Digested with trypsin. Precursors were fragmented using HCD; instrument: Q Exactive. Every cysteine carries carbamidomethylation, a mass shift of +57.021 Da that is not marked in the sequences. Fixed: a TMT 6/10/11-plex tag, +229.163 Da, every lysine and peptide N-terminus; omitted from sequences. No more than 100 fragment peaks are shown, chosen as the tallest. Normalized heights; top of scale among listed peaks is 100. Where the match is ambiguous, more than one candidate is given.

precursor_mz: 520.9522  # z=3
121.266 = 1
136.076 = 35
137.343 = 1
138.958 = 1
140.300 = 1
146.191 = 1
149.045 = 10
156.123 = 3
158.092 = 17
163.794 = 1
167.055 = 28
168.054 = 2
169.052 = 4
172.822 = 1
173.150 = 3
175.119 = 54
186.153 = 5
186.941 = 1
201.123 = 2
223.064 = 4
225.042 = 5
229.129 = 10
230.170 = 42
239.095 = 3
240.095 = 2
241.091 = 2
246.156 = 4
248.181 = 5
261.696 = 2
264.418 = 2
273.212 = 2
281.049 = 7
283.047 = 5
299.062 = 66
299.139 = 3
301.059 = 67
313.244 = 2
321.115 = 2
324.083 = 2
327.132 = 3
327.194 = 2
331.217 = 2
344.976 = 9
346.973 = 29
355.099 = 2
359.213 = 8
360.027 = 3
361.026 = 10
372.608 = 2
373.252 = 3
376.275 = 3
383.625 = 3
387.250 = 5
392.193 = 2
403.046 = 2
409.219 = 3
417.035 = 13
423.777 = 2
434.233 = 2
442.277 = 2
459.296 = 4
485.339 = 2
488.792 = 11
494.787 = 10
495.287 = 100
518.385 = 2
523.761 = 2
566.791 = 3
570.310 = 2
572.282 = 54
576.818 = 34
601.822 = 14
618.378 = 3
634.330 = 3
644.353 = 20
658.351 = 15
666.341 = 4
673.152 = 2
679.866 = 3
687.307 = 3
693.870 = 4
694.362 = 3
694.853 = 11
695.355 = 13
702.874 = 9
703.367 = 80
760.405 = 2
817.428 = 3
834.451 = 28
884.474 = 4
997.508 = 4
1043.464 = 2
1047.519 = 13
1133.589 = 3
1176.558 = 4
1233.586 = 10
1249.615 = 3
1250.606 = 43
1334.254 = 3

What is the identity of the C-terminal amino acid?
Arginine, i.e. R.

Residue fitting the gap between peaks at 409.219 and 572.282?
For a gap of 163.063, the match is tyrosine (Y), with residue mass 163.063.

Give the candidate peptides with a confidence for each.
EGKTDYYAR, probability 0.99

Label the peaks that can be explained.
* 136.076 = imm. Y
* 158.092 = y1-NH3
* 175.119 = y1
* 229.129 = y2-NH3
* 230.170 = cleaved tag
* 246.156 = y2
* 331.217 = a1
* 359.213 = b1
* 387.250 = b3++
* 392.193 = y3-NH3
* 409.219 = y3
* 495.287 = b5++
* 572.282 = y4
* 576.818 = b6++
* 601.822 = y8++
* 658.351 = b7++
* 687.307 = y5
* 693.870 = b8++